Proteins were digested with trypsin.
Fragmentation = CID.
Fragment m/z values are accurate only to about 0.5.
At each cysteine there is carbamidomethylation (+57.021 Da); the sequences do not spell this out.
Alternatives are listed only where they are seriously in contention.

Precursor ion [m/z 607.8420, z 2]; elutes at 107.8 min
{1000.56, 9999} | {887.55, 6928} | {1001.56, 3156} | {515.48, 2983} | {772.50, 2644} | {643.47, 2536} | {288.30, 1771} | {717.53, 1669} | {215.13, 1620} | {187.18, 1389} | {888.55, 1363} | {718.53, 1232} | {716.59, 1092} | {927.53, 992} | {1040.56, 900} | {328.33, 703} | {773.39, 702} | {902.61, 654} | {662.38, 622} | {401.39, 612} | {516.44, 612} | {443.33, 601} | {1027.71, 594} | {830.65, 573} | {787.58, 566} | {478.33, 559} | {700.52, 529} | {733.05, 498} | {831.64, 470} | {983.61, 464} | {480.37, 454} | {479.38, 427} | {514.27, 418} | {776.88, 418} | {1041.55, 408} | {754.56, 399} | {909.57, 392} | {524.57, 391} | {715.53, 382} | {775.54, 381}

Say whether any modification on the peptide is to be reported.
No modifications to list.

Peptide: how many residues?
It has 10 residues.

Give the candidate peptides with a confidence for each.
TLLDEQNILR
Posterior probability: 0.99

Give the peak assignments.
1000.56 y8
887.55 y7
1001.56 y8 13C
515.48 y4
772.50 y6
643.47 y5
288.30 y2
215.13 b2
187.18 a2
888.55 y7 13C
927.53 b8
1040.56 b9
328.33 b3
773.39 y6 13C
401.39 y3
516.44 y4 13C
443.33 b4
700.52 b6
983.61 y8-17
1041.55 b9 13C
754.56 y6-18
909.57 b8-18

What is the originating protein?
Uncharacterized RNA methyltransferase Bd2056 (Bd2056, Q6MLF5, Bdellovibrio bacteriovorus), residues 148 to 157.

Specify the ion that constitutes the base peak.
m/z 1000.56: y8, the last 8 residues (LDEQNILR), charge 1+.

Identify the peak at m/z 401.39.
Assignment for m/z 401.39: y3, i.e. the last 3 residues (ILR), charge 1+.